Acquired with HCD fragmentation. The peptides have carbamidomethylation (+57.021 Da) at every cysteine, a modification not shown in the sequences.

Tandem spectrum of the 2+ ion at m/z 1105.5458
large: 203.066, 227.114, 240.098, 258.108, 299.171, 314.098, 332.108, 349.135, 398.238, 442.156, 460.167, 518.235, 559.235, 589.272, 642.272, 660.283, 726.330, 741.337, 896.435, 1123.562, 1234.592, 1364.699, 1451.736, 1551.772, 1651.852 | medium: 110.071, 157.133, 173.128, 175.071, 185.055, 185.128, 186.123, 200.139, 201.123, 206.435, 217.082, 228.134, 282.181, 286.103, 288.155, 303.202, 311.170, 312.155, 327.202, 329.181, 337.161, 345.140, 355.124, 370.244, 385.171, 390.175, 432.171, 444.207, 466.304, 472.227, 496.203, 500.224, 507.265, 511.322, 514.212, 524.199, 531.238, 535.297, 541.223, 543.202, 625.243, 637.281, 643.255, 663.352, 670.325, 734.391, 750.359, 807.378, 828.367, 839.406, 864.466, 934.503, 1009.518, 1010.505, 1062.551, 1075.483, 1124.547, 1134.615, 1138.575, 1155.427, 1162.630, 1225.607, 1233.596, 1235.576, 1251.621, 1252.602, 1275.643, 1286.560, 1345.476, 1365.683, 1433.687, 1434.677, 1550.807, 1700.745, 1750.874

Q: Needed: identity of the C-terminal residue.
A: A, that is, alanine.

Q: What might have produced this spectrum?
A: DSEQVTVSLQNLGIHAGAYHA, probability 0.99

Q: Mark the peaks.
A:
  227.11 y2
  390.18 y3
  518.24 y5
  589.27 y6
  726.33 y7
  896.44 y9
  1009.52 y10
  1123.56 y11
  1251.62 y12
  1364.70 y13
  1451.74 y14
  1550.81 y15
  1651.85 y16
  203.07 b2
  332.11 b3
  460.17 b4
  559.24 b5
  660.28 b6
  1234.59 y12-NH3
  185.06 b2-H2O
  314.10 b3-H2O
  442.16 b4-H2O
  541.22 b5-H2O
  642.27 b6-H2O
  643.26 b6-NH3
  741.34 b7-H2O
  828.37 b8-H2O
  175.07 a2
  432.17 a4
  531.24 a5
  173.13 internal-VT-CO
  200.14 internal-QV-CO
  201.12 internal-VT
  217.08 internal-SE
  228.13 internal-QV
  240.10 internal-EQ-H2O
  258.11 internal-EQ
  288.16 internal-TVS
  311.17 internal-QVT-H2O
  329.18 internal-QVT
  337.16 internal-HAGA
  345.14 internal-SEQ
  398.24 internal-NLGI
  444.21 internal-SEQV
  110.07 immonium H

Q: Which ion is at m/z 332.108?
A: Ion: b3. m/z: 332.108. Corresponds to the first 3 residues (DSE), charge 1+.

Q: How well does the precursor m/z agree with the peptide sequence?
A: +0.3 ppm, based on a calculated m/z of 1105.5455.

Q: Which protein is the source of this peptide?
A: ATP-dependent DNA helicase Q1 (RECQL, P46063), residues 326 to 346.